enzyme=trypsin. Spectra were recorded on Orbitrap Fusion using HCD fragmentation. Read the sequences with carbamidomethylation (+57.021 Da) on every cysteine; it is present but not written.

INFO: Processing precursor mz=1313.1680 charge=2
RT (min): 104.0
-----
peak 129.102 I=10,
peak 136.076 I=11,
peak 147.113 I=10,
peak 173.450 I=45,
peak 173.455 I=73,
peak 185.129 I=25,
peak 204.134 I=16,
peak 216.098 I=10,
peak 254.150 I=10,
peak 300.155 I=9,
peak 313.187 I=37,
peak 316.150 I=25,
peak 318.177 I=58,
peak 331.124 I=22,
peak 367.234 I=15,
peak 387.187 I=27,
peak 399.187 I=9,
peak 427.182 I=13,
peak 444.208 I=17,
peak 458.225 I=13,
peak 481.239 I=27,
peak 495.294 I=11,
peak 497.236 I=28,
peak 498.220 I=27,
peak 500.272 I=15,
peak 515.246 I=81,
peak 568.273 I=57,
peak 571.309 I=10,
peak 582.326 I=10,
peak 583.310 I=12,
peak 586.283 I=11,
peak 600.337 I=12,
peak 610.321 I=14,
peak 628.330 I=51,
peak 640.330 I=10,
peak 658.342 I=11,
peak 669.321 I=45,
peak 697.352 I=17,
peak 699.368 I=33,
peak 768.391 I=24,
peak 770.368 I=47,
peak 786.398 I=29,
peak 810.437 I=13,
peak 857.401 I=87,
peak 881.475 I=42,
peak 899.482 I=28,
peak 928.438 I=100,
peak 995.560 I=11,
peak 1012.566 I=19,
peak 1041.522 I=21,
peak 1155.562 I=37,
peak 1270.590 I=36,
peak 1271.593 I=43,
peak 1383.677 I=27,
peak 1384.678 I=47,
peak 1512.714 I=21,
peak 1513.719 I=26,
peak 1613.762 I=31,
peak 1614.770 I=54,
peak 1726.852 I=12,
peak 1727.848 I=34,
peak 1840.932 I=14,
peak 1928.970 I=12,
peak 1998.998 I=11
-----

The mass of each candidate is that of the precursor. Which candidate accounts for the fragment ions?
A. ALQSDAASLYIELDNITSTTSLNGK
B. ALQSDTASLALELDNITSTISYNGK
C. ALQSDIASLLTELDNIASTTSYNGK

C - ALQSDIASLLTELDNIASTTSYNGK. Matched b and y fragment ions: 7 for A, 8 for B and 24 for C.

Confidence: confident
Explained peaks: y1 147.113, y2 204.134, y3 318.177, y4 481.239, y5 568.273, y6 669.321, y7 770.368, y8 857.401, y9 928.438, y10 1041.522, y11 1155.562, y12 1270.590, y13 1383.677, y14 1512.714, y15 1613.762, y16 1726.852, b2 185.129, b3 313.187, b5 515.246, b6 628.330, b7 699.368, b8 786.398, b9 899.482, b10 1012.566, y1-H2O 129.102, b5-H2O 497.236, b5-NH3 498.220, b6-H2O 610.321, b8-H2O 768.391, b9-H2O 881.475, a6 600.337, int. QS 216.098, int. DIA 300.155, int. SDI 316.150, int. QSD 331.124, int. SDIA 387.187, int. LQSD 444.208, imm. Y 136.076, y12 isotope 1271.593, y14 isotope 1513.719, y15 isotope 1614.770